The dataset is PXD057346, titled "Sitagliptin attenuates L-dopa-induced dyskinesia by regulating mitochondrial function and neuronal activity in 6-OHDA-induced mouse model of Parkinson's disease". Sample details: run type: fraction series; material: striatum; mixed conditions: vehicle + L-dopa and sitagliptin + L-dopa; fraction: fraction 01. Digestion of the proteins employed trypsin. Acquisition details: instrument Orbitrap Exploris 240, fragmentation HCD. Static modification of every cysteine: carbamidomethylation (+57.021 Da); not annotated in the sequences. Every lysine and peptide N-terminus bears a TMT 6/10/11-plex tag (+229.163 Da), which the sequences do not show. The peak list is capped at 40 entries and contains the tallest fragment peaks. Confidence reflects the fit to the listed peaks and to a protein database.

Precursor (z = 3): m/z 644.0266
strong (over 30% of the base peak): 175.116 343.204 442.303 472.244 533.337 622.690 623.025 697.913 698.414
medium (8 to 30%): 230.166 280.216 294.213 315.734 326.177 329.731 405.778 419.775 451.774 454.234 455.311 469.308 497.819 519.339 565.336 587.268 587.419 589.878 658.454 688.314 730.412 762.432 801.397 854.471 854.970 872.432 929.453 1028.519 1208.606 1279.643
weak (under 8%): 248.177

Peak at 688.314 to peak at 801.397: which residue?
Gap of 113.083 observed, consistent with residue mass 113.084 for leucine or isoleucine (L/I).

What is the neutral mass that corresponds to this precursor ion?
It comes to 1929.058 Da, via (m/z − 1.00728) × 3.

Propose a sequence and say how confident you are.
KAPM(ox)VGALTDEPAR
Match confidence: 99%

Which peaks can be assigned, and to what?
mz,ion
175.116,y1
230.166,whole tag
294.213,b1 2+
326.177,y3-NH3
329.731,b2 2+
343.204,y3
451.774,b4 2+
454.234,y4-H2O
472.244,y4
565.336,b7 2+
587.268,y5
587.419,b1
622.690,parent-CH4SO 3+
623.025,parent-CH4SO 3+ iso1
658.454,b2
688.314,y6
801.397,y7
872.432,y8
929.453,y9
1028.519,y10
1208.606,y12-CH4SO
1279.643,y13-CH4SO

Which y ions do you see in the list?
y1, y3, y4, y5, y6, y7, y8, y9 and y10.

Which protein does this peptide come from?
Protein phosphatase 1 regulatory subunit 3F (Ppp1r3f, Q9JIG4), residues 461 to 474.

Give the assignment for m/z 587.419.
m/z 587.419 = b1; the first residue (K), charge 1+.